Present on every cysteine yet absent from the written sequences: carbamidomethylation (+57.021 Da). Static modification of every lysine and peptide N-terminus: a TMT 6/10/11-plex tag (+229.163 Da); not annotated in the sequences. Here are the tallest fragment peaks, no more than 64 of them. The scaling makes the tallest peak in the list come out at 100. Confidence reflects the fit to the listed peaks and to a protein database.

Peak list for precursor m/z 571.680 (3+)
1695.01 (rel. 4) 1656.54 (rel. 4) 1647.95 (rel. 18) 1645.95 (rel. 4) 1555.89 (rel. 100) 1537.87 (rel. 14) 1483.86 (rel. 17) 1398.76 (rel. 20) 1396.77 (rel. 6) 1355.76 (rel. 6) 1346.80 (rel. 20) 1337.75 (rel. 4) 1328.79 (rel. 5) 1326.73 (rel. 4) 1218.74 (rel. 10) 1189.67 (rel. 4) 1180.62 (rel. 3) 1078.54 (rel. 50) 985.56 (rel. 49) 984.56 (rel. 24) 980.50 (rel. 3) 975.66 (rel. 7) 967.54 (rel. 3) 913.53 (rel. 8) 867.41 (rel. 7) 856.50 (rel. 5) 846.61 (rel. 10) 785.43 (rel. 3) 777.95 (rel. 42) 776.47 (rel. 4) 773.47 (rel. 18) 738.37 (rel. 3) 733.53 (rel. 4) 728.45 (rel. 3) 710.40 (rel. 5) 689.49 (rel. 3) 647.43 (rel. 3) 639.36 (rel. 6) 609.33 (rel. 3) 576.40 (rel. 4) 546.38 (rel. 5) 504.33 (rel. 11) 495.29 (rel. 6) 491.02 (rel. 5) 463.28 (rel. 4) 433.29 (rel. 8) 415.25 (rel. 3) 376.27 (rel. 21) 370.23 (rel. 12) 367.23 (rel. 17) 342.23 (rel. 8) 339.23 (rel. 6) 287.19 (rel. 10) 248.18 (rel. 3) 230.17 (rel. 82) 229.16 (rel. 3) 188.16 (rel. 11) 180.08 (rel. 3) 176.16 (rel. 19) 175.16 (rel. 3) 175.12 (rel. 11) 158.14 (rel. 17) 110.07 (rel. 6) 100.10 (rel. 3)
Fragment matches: 376.27 (y1); 733.53 (y2); 846.61 (y3); 975.66 (y4); 1218.74 (y6); 1346.80 (y7); 367.23 (b1); 495.29 (b2); 609.33 (b3); 738.37 (b4); 867.41 (b5); 980.50 (b6); 1337.75 (b7); 1328.79 (y7-H2O); 339.23 (a1); 110.07 (Imm-H); 230.17 (whole tag)
Sequence: HQNEEIKK
Certainty: 99%
Lower-ranked matches: none found
Molecular formula: C67[13C]12H132N17[15N]3O21
Theoretical neutral mass: 1712.0190 Da
Bonds covered: 7 of 7
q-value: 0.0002
Protein: Uncharacterized protein (NEMVEDRAFT_v1g247373, A7STU3)
Protein positions: 1054-1061
Taxon: Nematostella vectensis
Measured neutral mass: 1712.018 Da

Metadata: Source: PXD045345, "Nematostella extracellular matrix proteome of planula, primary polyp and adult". Derived from Nematostella vectensis. Recorded for this sample: material: decellularized mesoglea (extracellular matrix). Proteins were cut into peptides with trypsin. MS instrument: Q Exactive.